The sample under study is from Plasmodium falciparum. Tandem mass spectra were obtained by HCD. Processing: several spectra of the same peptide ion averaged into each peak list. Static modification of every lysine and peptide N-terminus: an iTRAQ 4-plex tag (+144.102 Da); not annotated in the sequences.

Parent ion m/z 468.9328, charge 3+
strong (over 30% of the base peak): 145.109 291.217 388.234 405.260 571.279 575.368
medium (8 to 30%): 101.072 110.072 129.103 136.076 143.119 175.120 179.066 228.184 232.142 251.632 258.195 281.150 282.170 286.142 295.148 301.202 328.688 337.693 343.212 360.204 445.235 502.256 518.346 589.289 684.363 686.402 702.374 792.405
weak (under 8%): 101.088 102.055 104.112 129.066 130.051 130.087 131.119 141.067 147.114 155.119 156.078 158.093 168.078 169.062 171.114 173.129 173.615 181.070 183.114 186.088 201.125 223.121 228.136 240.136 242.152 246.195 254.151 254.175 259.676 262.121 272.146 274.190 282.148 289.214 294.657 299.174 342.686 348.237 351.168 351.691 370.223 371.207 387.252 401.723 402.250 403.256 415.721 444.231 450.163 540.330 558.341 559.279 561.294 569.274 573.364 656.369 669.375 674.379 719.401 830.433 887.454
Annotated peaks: [(101.072, "immonium Q"), (110.072, "immonium H"), (136.076, "immonium Y"), (143.119, "internal-GL-CO"), (145.109, "whole tag"), (158.093, "internal-QG-CO"), (171.114, "internal-GL"), (173.129, "internal-SL-CO"), (183.114, "internal-SL-H2O"), (186.088, "internal-QG"), (201.125, "internal-SL"), (223.121, "b2(2+)"), (228.136, "internal-LN"), (242.152, "internal-LQ"), (251.632, "b3(2+)"), (254.175, "a1"), (259.676, "y3(2+)"), (274.190, "y1-NH3"), (282.170, "b1"), (286.142, "b4-H2O(2+)"), (291.217, "y1"), (295.148, "b4(2+)"), (299.174, "internal-LQG"), (342.686, "b5-H2O(2+)"), (351.691, "b5(2+)"), (387.252, "y2-H2O"), (388.234, "y2-NH3"), (405.260, "y2"), (415.721, "b6(2+)"), (444.231, "b7(2+)"), (445.235, "b2"), (502.256, "b3"), (518.346, "y3"), (558.341, "y4-NH3"), (561.294, "a4"), (571.279, "b4-H2O"), (575.368, "y4"), (589.289, "b4"), (674.379, "a5"), (684.363, "b5-H2O"), (686.402, "y5-NH3"), (702.374, "b5"), (830.433, "b6"), (887.454, "b7")]
Likeliest peptide: HYGSLQGLNK
Match probability: 99%
Elemental formula: C57[13C]6H101N17[15N]2O17; Explained intensity: 73%; Backbone bonds with an ion: 9 of 9